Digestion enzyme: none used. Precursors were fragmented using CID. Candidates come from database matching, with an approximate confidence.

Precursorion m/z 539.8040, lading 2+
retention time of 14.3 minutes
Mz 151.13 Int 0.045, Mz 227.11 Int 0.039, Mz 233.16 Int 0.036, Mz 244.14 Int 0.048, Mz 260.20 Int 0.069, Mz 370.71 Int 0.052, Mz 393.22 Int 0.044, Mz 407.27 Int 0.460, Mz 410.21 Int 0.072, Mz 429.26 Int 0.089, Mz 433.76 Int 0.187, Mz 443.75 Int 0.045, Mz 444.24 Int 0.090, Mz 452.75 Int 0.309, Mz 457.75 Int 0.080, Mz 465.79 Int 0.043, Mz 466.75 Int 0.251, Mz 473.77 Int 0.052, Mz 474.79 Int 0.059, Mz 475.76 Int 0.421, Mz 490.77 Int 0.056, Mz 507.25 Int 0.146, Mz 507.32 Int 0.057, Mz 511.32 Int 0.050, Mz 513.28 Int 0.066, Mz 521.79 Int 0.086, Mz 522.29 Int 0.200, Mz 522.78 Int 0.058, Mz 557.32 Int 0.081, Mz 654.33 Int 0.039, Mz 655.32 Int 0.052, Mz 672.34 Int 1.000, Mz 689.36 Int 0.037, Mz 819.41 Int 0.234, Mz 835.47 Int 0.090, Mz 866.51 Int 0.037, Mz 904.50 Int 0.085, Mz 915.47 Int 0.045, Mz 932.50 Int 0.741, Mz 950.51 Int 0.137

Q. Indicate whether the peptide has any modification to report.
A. No modification to report.

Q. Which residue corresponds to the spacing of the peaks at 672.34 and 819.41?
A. The residue matching the gap of 147.07 is phenylalanine (F), residue mass 147.07.

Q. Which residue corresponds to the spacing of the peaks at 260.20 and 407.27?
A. The two peaks differ by 147.07; this matches phenylalanine (F), residue mass 147.07.

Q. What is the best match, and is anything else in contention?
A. SRGKQDFLK (0.99)

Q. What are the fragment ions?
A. 227.11 = b2-NH3, 244.14 = b2, 260.20 = y2, 407.27 = y3, 410.21 = b7++, 429.26 = b4, 457.75 = b8-H2O++, 466.75 = b8++, 522.29 = y4, 557.32 = b5, 654.33 = b6-H2O, 655.32 = b6-NH3, 672.34 = b6, 819.41 = b7, 835.47 = y7, 904.50 = a8, 915.47 = b8-NH3, 932.50 = b8

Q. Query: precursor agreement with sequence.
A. Error +0.3 ppm vs. calculated m/z 539.8038.

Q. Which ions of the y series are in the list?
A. y2, y3, y4 and y7.